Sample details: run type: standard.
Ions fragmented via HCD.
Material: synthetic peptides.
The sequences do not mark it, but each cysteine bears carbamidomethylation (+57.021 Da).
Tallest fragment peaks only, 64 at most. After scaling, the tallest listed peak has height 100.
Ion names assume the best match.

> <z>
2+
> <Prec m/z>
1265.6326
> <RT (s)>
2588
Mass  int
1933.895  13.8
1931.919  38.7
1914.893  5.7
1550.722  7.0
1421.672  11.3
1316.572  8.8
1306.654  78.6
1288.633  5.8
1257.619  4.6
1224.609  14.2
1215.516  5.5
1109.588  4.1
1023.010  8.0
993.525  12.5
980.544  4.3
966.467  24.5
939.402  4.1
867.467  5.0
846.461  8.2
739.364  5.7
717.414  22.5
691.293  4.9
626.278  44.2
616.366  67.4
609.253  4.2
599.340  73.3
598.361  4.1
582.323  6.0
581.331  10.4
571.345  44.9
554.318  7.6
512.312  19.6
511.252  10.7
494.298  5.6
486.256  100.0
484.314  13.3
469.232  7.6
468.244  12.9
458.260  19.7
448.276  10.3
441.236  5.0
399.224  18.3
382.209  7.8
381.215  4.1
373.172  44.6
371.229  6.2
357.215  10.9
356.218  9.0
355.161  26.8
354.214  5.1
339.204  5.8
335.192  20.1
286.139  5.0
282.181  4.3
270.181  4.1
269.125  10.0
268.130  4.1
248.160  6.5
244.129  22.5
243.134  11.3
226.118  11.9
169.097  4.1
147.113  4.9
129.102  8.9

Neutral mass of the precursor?
From (m/z − 1.00728) × 2 we get 2529.251 Da.

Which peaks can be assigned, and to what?
- y1 +K, 147.113
- y2 +T, 248.160
- y3 +S, 335.192
- y4 +L, 448.276
- y6 +PA, 616.366
- y7 +T, 717.414
- y8 +E, 846.461
- y9 +F, 993.525
- y12 +PSE, 1306.654
- y13 +D, 1421.672
- y14 +E, 1550.722
- y18, 1931.919
- y18 2+, 966.467
- y19 2+ +I, 1023.010
- b2 +DK, 244.129
- b3 +E, 373.172
- b4 +I, 486.256
- b5 +I, 599.340
- b9, 980.544
- b10 +E, 1109.588
- b11 +D, 1224.609
- b17, 1914.893
- y1-H2O, 129.102
- y6-H2O, 598.361
- y12-H2O, 1288.633
- b2-H2O, 226.118
- b3-H2O, 355.161
- b4-H2O, 468.244
- b4-NH3, 469.232
- b5-H2O, 581.331
- a4, 458.260
- a5, 571.345
- int PA, 169.097
- int EI, 243.134
- int PGN, 269.125
- int PAL, 282.181
- int EII, 356.218
- int KEI, 371.229
- int IPGN, 382.209
- int KEII, 484.314
- int PGNLE, 511.252
- int PGNLED, 626.278
- int PSEFET, 691.293

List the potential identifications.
{"DKEIIPGNLEDPSEFETPALSTK": "99%"}

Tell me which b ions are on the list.
b2, b3, b4, b5, b9, b10, b11 and b17.